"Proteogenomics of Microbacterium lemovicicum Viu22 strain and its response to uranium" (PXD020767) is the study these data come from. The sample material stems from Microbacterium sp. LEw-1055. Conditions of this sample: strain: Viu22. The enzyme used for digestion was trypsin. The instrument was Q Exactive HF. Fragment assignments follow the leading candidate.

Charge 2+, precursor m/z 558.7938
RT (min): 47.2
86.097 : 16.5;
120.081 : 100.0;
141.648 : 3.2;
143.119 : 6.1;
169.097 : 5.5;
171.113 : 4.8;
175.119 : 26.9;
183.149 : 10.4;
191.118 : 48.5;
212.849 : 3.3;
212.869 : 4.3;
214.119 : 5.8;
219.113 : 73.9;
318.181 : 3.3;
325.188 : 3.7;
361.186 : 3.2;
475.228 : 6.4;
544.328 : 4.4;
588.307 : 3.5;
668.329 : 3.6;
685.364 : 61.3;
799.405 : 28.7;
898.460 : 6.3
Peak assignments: 175.119 (y1 +R); 361.186 (y3 +GE); 475.228 (y4 +N); 588.307 (y5 +I); 685.364 (y6 +P); 799.405 (y7 +N); 898.460 (y8 +V); 219.113 (b2 +FA); 318.181 (b3 +V); 668.329 (y6-NH3); 191.118 (a2); 143.119 (internal AV-CO); 171.113 (internal AV); 214.119 (internal VN); 325.188 (internal NPI); 86.097 (imm. L/I); 120.081 (imm. F)
Candidates, best first:
1) FAVNPINGER	99%
PTMs: none | Formula: C49H77N15O15 | Calculated mass: 1115.5724 Da | Precursor error: +0.6 ppm | Intensity explained: 93% | Cleavages seen: 7 of 9 | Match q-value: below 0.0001 | Measured neutral mass: 1115.573 Da | Order taken from the database: F1-A2, G8-E9